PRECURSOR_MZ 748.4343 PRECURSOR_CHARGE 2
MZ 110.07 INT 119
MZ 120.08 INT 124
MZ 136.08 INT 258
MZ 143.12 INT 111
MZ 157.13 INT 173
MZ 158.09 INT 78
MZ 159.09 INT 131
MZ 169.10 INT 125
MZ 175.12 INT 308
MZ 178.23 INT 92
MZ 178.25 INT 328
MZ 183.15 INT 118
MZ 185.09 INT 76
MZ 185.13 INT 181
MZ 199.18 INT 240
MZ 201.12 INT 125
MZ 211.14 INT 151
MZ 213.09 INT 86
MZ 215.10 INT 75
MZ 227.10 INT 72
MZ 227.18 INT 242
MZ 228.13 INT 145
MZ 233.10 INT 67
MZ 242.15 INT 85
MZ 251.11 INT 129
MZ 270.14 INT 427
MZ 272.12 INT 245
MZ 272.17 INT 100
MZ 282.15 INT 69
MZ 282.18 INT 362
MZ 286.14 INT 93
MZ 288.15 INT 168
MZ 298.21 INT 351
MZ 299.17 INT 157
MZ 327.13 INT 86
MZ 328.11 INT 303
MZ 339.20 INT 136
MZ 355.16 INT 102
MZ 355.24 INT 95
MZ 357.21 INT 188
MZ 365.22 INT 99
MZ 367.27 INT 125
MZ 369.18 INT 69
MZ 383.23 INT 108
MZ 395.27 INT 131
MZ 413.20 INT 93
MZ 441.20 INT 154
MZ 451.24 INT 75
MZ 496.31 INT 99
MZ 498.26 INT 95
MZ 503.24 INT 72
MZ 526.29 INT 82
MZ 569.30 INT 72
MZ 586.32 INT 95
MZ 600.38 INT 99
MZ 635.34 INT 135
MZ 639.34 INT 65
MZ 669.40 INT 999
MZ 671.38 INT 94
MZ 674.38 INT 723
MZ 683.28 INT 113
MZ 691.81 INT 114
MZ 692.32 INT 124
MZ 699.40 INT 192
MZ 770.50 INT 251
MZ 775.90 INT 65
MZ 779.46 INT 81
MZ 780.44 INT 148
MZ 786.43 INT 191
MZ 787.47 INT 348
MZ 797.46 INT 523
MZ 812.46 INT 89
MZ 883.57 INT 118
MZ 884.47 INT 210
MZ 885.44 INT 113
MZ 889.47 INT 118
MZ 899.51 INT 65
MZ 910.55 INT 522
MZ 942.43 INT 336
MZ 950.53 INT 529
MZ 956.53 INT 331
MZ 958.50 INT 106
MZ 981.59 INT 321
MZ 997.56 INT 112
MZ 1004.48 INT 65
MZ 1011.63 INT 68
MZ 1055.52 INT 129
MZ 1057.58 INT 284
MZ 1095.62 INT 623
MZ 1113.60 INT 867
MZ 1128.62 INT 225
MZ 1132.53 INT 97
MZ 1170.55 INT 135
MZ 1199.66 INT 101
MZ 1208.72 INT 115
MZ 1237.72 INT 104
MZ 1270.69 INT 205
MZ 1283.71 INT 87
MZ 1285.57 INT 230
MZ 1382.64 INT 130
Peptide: SSLLNAIQPGLNLR (98%)
Mass error: +1.5 ppm; Intensity explained: 27%; Backbone bonds with an ion: 7 of 13; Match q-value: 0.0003; Neutral mass: 1494.854 Da; Stretches of unproven order: S1-L3, P9-L13
Interpreted peaks: 158.09 y1-NH3+, 175.12 y1+, 270.14 b3-H2O+, 288.15 b3+, 299.17 int(LNA), 339.20 int(IQP), 383.23 b4-H2O+, 498.26 b5-NH3+, 586.32 b6+, 669.40 y6+, 699.40 b7+, 780.44 y7-NH3+, 797.46 y7+, 910.55 y8+, 981.59 y9+, 1095.62 y10+, 1208.72 y11+
Further peaks fit a co-eluting peptide: VDGIYYLPSITTR, 2+, precursor 749.40. Ions: 215.10 b2+, 272.12 b3+, 674.38 y6+, 787.47 y7+, 950.53 y8+, 1113.60 y9+

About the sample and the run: The material is from Moorella thermoacetica ATCC 39073. Conditions of this sample: strain: ATCC 39073. enzyme=trypsin. Mass spectrometer Orbitrap Fusion Lumos, fragmentation HCD.